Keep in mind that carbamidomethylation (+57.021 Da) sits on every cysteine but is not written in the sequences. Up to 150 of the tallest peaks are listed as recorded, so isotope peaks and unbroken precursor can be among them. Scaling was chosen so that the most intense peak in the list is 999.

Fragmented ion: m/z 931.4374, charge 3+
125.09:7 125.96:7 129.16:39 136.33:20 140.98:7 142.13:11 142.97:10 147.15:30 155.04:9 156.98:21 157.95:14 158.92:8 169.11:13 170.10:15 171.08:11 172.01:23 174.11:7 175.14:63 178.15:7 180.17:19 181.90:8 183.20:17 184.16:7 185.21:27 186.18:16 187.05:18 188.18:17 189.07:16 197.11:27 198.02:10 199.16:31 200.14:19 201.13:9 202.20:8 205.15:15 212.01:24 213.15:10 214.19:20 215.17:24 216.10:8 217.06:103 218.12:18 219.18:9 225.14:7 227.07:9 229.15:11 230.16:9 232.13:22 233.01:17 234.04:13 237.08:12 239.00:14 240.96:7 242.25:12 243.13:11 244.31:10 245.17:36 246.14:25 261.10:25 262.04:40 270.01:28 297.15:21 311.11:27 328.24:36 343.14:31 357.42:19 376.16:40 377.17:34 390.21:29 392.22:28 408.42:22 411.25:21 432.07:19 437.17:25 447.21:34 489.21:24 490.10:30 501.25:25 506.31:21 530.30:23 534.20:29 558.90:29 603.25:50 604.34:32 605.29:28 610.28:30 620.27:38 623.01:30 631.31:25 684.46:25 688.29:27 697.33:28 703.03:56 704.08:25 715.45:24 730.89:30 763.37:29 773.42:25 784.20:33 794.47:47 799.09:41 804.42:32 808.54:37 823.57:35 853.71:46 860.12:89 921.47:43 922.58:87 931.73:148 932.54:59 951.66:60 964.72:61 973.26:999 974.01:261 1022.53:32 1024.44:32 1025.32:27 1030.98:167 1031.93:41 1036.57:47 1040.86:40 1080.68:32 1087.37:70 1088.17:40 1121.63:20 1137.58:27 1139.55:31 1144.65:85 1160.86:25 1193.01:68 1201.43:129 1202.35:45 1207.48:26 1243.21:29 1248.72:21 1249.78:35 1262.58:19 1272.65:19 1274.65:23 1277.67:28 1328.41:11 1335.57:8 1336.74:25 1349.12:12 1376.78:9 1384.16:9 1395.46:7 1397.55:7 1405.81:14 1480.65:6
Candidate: MLM[+15.9949]NNLDPENAERPDDLVVYGGTGR
Match confidence: 0.75
Competing matches: M[+15.9949]LMNNLDPENAERPDDLVVYGGTGR (0.20)
The doubt is over which residue is modified.
Protein: Urocanate hydratase (hutU, A0QRN3)
Position in protein: 28-52
Organism: Mycolicibacterium smegmatis
Labelled peaks (first sequence): y1+ 175.14, y2+ 232.13, y4+ 390.21, y5+ 447.21, y6+ 610.28, y8+ 808.54, y9+ 921.47, y10+ 1036.57, y12+ 1248.72, y13++ 703.03, y16++ 860.12, y18++ 973.26, y19++ 1030.98, y22++ 1201.43, y23++ 1274.65, b2+ 245.17, b3+ 392.22, b4+ 506.31, b5+ 620.27, b4-NH3+ 489.21, b5-NH3+ 603.25, a2+ 217.06

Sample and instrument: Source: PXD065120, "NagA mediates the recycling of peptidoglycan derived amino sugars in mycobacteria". Organism: Mycolicibacterium smegmatis. Recorded for this sample: material: whole cells; medium: Middlebrook 7H9; time: mid-exponential phase (OD600 0.8); genotype: nagA deletion mutant. For digestion, trypsin was used. Instrument used: Orbitrap Fusion. Expect fragment mass errors of up to 0.5 m/z.